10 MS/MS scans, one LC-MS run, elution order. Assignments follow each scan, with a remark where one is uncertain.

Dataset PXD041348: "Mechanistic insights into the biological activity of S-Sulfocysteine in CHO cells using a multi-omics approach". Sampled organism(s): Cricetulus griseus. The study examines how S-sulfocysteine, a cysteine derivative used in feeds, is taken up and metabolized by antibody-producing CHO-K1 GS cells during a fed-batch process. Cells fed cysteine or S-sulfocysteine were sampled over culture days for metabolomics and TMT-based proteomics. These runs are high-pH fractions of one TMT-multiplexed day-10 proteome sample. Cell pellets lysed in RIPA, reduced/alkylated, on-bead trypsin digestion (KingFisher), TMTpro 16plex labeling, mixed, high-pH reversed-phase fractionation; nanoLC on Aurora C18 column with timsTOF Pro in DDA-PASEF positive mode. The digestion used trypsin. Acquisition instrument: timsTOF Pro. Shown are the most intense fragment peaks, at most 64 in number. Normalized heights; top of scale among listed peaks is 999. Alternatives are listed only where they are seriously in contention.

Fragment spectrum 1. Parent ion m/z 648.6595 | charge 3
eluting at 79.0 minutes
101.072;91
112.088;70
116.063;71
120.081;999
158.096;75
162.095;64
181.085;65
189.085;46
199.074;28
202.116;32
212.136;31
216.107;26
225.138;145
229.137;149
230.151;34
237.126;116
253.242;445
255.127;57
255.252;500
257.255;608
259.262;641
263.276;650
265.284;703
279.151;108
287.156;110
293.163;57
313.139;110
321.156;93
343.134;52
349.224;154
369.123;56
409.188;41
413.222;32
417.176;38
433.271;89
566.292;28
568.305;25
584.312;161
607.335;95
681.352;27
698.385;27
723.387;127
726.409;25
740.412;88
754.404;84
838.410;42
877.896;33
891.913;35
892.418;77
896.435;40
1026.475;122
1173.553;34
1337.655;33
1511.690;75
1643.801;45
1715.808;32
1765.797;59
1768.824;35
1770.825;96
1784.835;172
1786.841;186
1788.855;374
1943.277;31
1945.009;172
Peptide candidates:
#1 [TMTpro]-QSSFFGMDRPSQPR: probable
Mass error: -4.0 ppm; Bonds covered: 5 of 13; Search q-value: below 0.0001
Identified fragments: y5 584.312, y6 740.412, y13 1511.690, b1 433.271, b3 607.335, b4 754.404, y6-NH3 723.387, y7-NH3 838.410, y9-NH3 1026.475, a4 726.409, Q immonium 101.072, R-NH3 immonium 112.088, F immonium 120.081

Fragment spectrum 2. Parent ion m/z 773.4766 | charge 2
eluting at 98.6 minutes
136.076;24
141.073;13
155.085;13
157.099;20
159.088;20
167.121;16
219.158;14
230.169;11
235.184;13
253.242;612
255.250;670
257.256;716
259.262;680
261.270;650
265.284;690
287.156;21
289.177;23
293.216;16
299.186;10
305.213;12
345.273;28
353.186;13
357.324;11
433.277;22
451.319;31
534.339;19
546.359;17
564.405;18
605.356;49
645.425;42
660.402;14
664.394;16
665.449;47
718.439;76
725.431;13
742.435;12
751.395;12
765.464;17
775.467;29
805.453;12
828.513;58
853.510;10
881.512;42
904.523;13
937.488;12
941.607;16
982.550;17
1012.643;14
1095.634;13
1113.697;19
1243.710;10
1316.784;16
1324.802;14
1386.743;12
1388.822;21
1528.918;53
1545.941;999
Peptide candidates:
#1 [TMTpro]-QTALYTLK[TMTpro]: probable
Mass error: -2.4 ppm; Bonds covered: 7 of 7; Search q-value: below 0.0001
Identified fragments: y1 451.319, y2 564.405, y3 665.449, y4 828.513, y5 941.607, y6 1012.643, b1 433.277, b3 605.356, b4 718.439, b5 881.512, b6 982.550, b7 1095.634, a5 853.510, parent 1545.941, Y immonium 136.076, intact tag 305.213

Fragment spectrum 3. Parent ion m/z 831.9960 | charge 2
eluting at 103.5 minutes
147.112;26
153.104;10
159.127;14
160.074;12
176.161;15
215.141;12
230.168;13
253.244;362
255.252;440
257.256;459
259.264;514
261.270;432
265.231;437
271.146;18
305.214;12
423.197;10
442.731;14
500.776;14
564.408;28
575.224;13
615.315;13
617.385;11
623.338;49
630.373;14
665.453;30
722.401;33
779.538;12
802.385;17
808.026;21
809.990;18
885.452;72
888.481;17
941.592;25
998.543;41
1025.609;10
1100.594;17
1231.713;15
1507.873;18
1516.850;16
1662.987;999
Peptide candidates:
#1 [TMTpro]-SSGSVYITLK[TMTpro]: probable
Mass error: -4.5 ppm; Bonds covered: 5 of 9; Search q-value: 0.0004
Identified fragments: y2 564.408, y3 665.453, y5 941.592, b4 623.338, b5 722.401, b6 885.452, b7 998.543, parent 1662.987, intact tag 305.214

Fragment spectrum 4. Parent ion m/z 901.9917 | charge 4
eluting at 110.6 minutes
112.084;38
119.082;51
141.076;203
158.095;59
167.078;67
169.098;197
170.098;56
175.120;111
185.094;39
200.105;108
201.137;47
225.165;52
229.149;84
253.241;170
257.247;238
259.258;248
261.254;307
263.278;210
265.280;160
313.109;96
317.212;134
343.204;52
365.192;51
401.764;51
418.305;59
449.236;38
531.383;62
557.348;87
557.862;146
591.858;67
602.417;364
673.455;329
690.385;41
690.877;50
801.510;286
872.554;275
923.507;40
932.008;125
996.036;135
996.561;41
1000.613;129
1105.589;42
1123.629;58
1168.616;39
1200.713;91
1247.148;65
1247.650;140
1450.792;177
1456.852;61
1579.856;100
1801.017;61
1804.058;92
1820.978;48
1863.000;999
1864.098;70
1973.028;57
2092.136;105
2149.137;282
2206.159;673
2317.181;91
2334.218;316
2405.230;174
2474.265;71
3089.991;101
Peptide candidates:
#1 [TMTpro]-ILAAQAQLSAQGGTQPSVEAPAAPRPTATQLTR: confident
Mass error: -7.8 ppm; Bonds covered: 18 of 32; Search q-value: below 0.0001
Identified fragments: y1 175.120, y13++ 690.385, y14 1450.792, y15 1579.856, y18 1863.000, y18++ 932.008, y19++ 996.036, y20 2092.136, y21 2149.137, y22 2206.159, y23 2334.218, y24 2405.230, b1 418.305, b2 531.383, b3 602.417, b4 673.455, b5 801.510, b6 872.554, b7 1000.613, b9 1200.713, b12 1456.852, y1-NH3 158.095, y10-NH3 1123.629, y18-NH3++ 923.507, y19-H2O 1973.028, y23-NH3 2317.181, y25-H2O 2474.265, AP internal 169.098, PS internal 185.094, AQ internal 200.105

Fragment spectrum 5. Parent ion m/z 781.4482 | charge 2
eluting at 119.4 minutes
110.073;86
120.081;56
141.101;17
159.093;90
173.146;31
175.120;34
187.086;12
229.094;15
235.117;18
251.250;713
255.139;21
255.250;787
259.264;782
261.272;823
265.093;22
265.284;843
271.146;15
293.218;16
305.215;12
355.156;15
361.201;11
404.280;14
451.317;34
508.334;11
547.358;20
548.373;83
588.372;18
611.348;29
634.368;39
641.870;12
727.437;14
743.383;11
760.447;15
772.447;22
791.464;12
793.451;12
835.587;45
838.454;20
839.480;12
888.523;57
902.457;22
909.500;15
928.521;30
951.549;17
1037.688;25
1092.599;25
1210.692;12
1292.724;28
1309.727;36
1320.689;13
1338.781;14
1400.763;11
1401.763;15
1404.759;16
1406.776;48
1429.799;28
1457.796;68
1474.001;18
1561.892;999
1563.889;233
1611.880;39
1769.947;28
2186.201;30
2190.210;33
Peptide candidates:
#1 [TMTpro]-LTDFGLC[Carbamidomethyl]K[TMTpro]: possible
#2 [TMTpro]-ITDFGLC[Carbamidomethyl]K[TMTpro]: possible
Identified fragments, assuming the first: y1 451.317, y2 611.348, y5 928.521, b3 634.368, b5 838.454, b6 951.549, parent-H2O++ 772.447, parent 1561.892, F immonium 120.081, intact tag 305.215

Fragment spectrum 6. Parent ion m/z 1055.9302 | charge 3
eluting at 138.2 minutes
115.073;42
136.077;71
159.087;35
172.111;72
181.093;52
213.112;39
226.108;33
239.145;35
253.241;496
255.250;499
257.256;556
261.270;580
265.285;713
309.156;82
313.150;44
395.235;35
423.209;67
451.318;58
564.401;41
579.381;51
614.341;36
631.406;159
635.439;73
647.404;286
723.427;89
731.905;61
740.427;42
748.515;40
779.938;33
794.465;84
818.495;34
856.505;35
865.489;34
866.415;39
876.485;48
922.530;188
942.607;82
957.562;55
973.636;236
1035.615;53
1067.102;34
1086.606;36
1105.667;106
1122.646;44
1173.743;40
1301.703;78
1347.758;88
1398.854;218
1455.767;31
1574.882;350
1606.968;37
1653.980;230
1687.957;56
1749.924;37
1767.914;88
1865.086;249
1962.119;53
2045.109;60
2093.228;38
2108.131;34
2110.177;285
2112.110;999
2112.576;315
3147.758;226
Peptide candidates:
#1 [TMTpro]-VSGVPGGVETGGPGGPGTPGASLPQLALK[TMTpro]: probable
Mass error: -0.1 ppm; Bonds covered: 13 of 28; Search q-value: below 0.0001
Identified fragments: y1 451.318, y2 564.401, y3 635.439, y4 748.515, y6 973.636, y8 1173.743, y11 1398.854, y14 1653.980, y17 1865.086, b4 647.404, b8 957.562, b9 1086.606, b12 1301.703, b14 1455.767, b18 1767.914, y14-H2O++ 818.495, y19-NH3 1962.119, b18-H2O 1749.924, PGGP internal 309.156, TGGP internal 313.150

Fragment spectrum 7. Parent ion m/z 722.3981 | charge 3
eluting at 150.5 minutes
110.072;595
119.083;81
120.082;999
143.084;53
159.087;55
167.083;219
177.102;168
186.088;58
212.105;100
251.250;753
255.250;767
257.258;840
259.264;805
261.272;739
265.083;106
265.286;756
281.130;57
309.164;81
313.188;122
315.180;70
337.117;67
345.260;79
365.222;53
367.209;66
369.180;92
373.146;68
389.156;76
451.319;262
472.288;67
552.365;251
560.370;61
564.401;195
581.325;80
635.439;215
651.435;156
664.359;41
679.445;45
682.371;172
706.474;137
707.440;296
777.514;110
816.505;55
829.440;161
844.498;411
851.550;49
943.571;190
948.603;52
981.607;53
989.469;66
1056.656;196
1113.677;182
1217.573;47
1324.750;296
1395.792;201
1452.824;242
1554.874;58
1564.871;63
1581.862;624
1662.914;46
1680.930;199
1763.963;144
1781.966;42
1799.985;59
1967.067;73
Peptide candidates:
#1 [TMTpro]-FETFC[Carbamidomethyl]LDPSLVTK[TMTpro]: confident
Mass error: -0.5 ppm; Bonds covered: 9 of 12; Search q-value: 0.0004
Identified fragments: y1 451.319, y2 552.365, y3 651.435, y5 851.550, y6 948.603, b2 581.325, b3 682.371, b4 829.440, b5 989.469, b7 1217.573, b3-H2O 664.359, F immonium 120.082

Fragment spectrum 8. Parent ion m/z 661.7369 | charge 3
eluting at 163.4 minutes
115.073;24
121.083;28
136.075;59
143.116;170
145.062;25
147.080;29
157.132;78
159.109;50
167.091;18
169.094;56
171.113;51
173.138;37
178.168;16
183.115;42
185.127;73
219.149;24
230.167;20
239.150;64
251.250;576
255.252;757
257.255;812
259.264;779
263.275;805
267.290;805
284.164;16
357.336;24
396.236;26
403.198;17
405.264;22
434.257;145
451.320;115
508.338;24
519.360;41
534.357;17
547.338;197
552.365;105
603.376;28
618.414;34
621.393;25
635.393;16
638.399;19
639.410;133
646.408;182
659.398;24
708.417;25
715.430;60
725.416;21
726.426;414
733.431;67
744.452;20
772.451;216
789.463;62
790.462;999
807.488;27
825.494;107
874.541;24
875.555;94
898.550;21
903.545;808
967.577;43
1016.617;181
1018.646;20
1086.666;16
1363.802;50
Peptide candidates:
#1 [TMTpro]-EIVSGLLAAVSSTK[TMTpro]: confident
Mass error: -1.0 ppm; Bonds covered: 12 of 13; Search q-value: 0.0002
Identified fragments: y1 451.320, y2 552.365, y3 639.410, y4 726.426, y5 825.494, y7 967.577, b1 434.257, b2 547.338, b3 646.408, b4 733.431, b5 790.462, b6 903.545, b7 1016.617, y2-H2O 534.357, y3-H2O 621.393, y4-H2O 708.417, y5-H2O 807.488, b4-H2O 715.430, b5-H2O 772.451, a3 618.414, a6 875.555

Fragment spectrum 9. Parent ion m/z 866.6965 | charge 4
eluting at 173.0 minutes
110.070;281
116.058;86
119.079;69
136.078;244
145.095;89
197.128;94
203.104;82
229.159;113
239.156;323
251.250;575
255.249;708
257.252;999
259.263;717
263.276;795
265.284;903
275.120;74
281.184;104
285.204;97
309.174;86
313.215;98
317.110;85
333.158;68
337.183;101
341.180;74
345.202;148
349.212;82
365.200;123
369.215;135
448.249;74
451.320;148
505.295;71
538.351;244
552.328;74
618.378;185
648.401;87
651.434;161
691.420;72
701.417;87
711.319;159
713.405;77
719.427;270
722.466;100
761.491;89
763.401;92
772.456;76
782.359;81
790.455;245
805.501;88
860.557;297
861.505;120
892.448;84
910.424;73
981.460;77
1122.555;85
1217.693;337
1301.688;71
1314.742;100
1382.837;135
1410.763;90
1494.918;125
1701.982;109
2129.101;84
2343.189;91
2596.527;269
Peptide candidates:
#1 [TMTpro]-EAITAATC[Carbamidomethyl]LTEALVDHLNVGVAQAYMNQR: probable
Mass error: +0.3 ppm; Bonds covered: 9 of 28; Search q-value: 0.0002
Identified fragments: y5 711.319, y6 782.359, y7 910.424, y8 981.460, b2 505.295, b3 618.378, b4 719.427, b5 790.455, b6 861.505, b4-H2O 701.417, b5-H2O 772.456, H immonium 110.070, Y immonium 136.078

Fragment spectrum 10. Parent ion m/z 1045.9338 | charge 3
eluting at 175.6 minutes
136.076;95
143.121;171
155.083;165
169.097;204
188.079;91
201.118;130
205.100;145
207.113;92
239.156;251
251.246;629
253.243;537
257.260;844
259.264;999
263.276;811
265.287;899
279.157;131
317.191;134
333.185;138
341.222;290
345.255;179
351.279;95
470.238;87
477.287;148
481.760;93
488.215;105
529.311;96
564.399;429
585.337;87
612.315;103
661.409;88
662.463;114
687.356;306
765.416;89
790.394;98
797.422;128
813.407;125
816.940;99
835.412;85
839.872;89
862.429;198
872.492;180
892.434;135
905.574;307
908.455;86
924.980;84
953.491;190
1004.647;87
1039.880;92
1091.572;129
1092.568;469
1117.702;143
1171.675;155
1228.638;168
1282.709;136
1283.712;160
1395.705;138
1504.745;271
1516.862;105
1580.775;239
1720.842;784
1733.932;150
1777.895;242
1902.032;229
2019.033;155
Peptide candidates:
#1 [TMTpro]-EGVC[Carbamidomethyl]AASLPTTMGVVAGILVQNVLK[TMTpro]: probable
Mass error: +3.3 ppm; Bonds covered: 7 of 24; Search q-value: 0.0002
Identified fragments: y2 564.399, y5 905.574, y6 1004.647, y7 1117.702, b6 892.434, b8 1092.568, b15 1777.895, b18 2019.033, b12-H2O 1504.745